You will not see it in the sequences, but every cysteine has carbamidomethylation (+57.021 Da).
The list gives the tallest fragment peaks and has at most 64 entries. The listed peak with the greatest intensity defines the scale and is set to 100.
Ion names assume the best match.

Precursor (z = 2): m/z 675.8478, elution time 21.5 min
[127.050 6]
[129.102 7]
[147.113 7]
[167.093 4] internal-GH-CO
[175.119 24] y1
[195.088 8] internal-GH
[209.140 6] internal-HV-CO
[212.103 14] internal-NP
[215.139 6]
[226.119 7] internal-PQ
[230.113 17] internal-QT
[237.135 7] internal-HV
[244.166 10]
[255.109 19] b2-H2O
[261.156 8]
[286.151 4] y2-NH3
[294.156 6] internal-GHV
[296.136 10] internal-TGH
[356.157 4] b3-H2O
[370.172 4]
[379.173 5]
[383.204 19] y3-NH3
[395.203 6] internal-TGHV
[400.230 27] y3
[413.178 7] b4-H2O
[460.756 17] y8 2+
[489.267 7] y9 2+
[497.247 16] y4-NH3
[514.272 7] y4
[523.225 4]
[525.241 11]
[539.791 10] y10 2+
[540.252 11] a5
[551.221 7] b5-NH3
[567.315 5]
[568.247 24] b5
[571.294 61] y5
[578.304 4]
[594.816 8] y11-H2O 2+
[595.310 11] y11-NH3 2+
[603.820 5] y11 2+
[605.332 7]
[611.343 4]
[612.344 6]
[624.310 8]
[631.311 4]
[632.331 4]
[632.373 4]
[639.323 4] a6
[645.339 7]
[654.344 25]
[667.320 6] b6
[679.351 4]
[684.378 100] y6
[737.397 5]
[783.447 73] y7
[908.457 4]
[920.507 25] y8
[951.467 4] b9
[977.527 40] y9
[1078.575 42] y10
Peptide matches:
1. (carb)-TQTGHVLGNPQR (99%)
Formula: C55H91N21O19
Calculated monoisotopic mass: 1349.6800 Da
Precursor error: +0.8 ppm
Explained intensity: 81%
Source protein: E3 ubiquitin-protein ligase RNF213 (RNF213, Q63HN8)
Protein positions: 4553-4564
Taxon: Homo sapiens

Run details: organism=Homo sapiens. Conditions of this sample: clinical group: histologically normal; time: adult; material: CD4+ T cells; extract: basic reversed-phase peptide fractionation; method: basic reversed-phase fractionation, LTQ Orbitrap Elite; fraction: 18. Cleavage enzyme: trypsin. Frag. method: HCD.